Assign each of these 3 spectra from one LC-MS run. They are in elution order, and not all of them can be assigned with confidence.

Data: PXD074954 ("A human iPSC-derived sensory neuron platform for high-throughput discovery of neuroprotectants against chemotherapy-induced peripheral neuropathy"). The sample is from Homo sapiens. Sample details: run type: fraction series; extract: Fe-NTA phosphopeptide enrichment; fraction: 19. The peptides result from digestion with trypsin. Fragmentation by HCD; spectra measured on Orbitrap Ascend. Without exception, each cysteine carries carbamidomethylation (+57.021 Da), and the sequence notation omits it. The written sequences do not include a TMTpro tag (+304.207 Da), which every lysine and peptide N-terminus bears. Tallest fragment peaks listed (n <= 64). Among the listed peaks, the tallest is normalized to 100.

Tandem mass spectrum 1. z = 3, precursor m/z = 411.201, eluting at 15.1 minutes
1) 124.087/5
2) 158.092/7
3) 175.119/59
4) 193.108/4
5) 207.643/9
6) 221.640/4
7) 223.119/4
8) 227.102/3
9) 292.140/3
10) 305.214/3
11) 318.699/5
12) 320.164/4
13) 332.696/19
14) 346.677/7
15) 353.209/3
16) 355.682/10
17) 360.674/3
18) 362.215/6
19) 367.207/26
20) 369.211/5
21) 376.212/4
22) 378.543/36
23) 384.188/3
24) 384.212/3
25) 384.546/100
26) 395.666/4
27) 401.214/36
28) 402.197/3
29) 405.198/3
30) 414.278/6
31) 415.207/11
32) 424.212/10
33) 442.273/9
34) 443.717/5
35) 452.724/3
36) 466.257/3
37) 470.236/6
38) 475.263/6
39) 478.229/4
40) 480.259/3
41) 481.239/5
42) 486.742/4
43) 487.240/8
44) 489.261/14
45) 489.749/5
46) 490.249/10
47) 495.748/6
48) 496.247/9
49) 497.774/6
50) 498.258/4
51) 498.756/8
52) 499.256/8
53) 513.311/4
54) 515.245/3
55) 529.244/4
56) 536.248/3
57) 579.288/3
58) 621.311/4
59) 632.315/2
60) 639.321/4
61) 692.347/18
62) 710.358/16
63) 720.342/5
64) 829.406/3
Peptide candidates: unknown
Neutral mass: 1230.581 Da

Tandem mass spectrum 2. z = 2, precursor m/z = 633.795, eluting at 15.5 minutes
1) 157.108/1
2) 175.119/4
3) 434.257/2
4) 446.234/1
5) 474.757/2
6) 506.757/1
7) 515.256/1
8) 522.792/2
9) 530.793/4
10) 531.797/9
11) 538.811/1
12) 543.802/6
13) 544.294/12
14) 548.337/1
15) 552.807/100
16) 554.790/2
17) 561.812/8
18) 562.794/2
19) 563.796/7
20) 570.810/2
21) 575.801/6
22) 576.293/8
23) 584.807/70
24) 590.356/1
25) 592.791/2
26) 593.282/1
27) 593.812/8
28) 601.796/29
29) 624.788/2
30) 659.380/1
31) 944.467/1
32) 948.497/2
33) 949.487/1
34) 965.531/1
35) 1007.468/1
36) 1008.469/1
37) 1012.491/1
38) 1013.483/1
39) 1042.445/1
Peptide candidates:
  ERS[Phospho]TSM[Oxidation]R | 0.60
  ERSTS[Phospho]M[Oxidation]R | 0.25
  ERST[Phospho]SM[Oxidation]R | 0.15
These differ only in where the modification sits.
Neutral mass: 1265.575 Da
Peaks accounted for (best match): 175.119 -> y1, 434.257 -> b1, 590.356 -> b2, 157.108 -> y1-H2O, 446.234 -> y4-CH4SO, 659.380 -> b3-H3PO4, 584.807 -> prec-H3PO4++, 601.796 -> prec-CH4SO++, 624.788 -> prec-H2O++

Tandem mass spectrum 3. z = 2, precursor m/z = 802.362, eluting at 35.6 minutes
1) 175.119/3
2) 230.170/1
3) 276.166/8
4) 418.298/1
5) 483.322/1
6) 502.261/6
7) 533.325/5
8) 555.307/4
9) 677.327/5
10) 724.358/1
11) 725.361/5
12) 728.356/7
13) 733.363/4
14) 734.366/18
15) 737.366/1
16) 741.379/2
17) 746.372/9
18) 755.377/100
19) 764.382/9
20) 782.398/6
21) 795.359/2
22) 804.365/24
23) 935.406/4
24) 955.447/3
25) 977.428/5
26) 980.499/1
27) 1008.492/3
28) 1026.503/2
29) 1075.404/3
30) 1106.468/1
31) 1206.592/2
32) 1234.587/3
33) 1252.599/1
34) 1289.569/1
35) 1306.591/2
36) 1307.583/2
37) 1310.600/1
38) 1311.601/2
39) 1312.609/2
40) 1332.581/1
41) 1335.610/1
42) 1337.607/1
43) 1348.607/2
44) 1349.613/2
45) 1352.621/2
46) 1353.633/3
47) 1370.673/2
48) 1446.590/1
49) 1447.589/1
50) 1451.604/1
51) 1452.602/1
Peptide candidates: no reliable match
Neutral mass: 1602.709 Da